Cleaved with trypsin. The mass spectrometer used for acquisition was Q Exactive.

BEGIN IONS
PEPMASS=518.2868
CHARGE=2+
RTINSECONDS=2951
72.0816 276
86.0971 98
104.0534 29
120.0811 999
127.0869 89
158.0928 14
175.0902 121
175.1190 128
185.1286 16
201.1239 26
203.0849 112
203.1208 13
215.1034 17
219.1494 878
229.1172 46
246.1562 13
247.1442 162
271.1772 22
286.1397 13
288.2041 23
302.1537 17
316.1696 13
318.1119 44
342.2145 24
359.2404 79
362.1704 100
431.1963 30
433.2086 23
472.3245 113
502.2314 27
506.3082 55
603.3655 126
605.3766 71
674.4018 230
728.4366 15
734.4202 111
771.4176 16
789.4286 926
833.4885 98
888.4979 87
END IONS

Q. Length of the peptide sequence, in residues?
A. Length: 9 residues.

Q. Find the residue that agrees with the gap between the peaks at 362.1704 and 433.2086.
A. The two peaks differ by 71.0382; this matches alanine (A), residue mass 71.0371.

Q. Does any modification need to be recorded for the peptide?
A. Modifications to report: none.

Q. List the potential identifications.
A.
1. FVDAMLAIR	very strong

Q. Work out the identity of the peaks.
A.
120.0811 F immonium
789.4286 y7
219.1494 a2
72.0816 V immonium
674.4018 y6
247.1442 b2
175.1190 y1
603.3655 y5
472.3245 y4
362.1704 b3
86.0971 L/I immonium
888.4979 y8
359.2404 y3
318.1119 int(DAM)
104.0534 M immonium
342.2145 y3-NH3
288.2041 y2
433.2086 b4
271.1772 y2-NH3
215.1034 int(VD)
185.1286 int(LA)
771.4176 y7-H2O
158.0928 y1-NH3
286.1397 int(VDA)
316.1696 int(AML)
Apparently also in the isolation window: AMVEVFLAR (2+, m/z 518.29): b2 203.0849, y2 246.1562, b3 302.1537, b4 431.1963, y4 506.3082, y5 605.3766, y6 734.4202, y7 833.4885